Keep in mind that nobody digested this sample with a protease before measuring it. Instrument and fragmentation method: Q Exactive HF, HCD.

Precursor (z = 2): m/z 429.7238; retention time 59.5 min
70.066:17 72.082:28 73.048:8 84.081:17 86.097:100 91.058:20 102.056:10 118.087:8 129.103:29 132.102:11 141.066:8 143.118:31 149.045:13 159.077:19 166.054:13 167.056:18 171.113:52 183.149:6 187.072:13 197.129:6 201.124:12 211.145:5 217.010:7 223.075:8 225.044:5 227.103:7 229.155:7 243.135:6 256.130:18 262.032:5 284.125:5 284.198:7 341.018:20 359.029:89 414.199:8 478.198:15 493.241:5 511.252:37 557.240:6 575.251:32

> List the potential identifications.
AVIPPGTGM[+15.9949] [0.98]

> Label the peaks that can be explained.
70.07,imm(P)
72.08,imm(V)
86.10,imm(L/I)
102.06,y1-CH4SO
143.12,a2
159.08,y2-CH4SO
166.05,y1
171.11,b2
183.15,int. IP-CO
211.15,int. IP
223.08,y2
256.13,int. PGT
284.20,b3
414.20,y5-CH4SO
478.20,y5
511.25,y6-CH4SO
557.24,y6-H2O
575.25,y6

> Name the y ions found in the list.
y1, y2, y5 and y6.

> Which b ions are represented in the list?
b2 and b3.